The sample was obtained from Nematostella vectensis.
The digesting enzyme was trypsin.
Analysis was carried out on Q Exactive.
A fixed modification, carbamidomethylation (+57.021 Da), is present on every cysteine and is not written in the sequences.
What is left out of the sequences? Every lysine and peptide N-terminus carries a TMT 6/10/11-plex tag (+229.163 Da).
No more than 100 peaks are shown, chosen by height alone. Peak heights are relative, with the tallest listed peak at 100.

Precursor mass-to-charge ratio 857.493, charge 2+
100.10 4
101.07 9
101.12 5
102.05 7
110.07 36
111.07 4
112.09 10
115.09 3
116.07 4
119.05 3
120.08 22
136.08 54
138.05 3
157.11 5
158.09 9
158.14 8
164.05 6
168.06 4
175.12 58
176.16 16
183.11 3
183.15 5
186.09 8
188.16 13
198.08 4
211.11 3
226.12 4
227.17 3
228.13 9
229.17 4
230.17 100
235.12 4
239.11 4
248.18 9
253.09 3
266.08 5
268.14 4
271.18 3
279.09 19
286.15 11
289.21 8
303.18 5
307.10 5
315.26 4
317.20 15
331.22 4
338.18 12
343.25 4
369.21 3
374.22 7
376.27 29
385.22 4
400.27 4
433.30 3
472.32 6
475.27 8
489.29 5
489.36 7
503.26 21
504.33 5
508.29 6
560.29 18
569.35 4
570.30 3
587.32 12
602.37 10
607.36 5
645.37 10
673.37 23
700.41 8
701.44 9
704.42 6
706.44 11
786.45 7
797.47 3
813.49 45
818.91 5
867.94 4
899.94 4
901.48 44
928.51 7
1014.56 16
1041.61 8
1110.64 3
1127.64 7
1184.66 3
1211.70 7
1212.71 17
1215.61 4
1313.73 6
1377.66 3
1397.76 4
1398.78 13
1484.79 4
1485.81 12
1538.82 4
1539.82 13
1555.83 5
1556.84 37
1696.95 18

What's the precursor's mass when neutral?
The m/z less the proton mass (1.00728), all multiplied by 2, is 1712.971 Da.

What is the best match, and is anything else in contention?
SGEGIIDLIGQVQR
Conf.: 99%
Next best: none in contention

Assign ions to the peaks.
101.07 is imm Q | 102.05 is imm E | 112.09 is imm R-NH3 | 157.11 is y_1-H2O | 158.09 is y_1-NH3 | 175.12 is y_1 | 230.17 is whole tag | 286.15 is y_2-NH3 | 289.21 is a_1 | 303.18 is y_2 | 317.20 is b_1 | 374.22 is b_2 | 385.22 is y_3-NH3 | 475.27 is a_3 | 503.26 is b_3 | 560.29 is b_4 | 570.30 is y_5-NH3 | 587.32 is y_5 | 645.37 is a_5 | 673.37 is b_5 | 700.41 is y_6 | 786.45 is b_6 | 813.49 is y_7 | 901.48 is b_7 | 928.51 is y_8 | 1014.56 is b_8 | 1041.61 is y_9 | 1127.64 is b_9 | 1184.66 is b_10 | 1211.70 is y_11 | 1397.76 is y_13

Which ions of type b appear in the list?
b1, b2, b3, b4, b5, b6, b7, b8, b9 and b10.